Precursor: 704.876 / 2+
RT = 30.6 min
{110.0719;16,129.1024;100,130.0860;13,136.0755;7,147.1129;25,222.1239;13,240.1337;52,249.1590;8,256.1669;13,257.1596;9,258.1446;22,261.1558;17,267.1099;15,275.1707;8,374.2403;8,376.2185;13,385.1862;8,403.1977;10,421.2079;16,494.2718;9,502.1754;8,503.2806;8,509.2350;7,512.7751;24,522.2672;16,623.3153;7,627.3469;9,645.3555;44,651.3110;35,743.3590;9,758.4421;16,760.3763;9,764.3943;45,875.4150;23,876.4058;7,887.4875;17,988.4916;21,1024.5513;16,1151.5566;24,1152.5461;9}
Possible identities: {"AAIEHELPTATQK": "secure, 99%"}
Calculated mass: 1407.7358 Da
Bond coverage: 8 of 12
From protein: Protein phosphatase 1 regulatory subunit 21 (PPP1R21, Q6ZMI0)
Residues: 449-461
Measured neutral mass: 1407.737 Da
Identified fragments:
| m/z | ion |
|---|---|
| 110.07 | imm(H) |
| 129.10 | y1-H2O+ |
| 130.09 | y1-NH3+ |
| 147.11 | y1+ |
| 256.17 | b3+ |
| 257.16 | y2-H2O+ |
| 258.14 | y2-NH3+ |
| 267.11 | int(EH) |
| 275.17 | y2+ |
| 376.22 | y3+ |
| 494.27 | a5+ |
| 509.24 | int(IEHE) |
| 512.78 | y9++ |
| 522.27 | b5+ |
| 623.32 | b12-NH3++ |
| 627.35 | y6-H2O+ |
| 645.36 | y6+ |
| 651.31 | b6+ |
| 758.44 | y7+ |
| 764.39 | b7+ |
| 887.49 | y8+ |
| 1024.55 | y9+ |

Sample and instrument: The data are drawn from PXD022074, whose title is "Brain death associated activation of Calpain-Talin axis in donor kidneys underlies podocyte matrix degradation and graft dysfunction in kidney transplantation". Taxon: Homo sapiens. Conditions of this sample: run type: fraction series; material: kidney cortex biopsy, pooled; fraction: gel slice 08. Enzymatic digestion was performed using trypsin. Acquired on Q Exactive HF.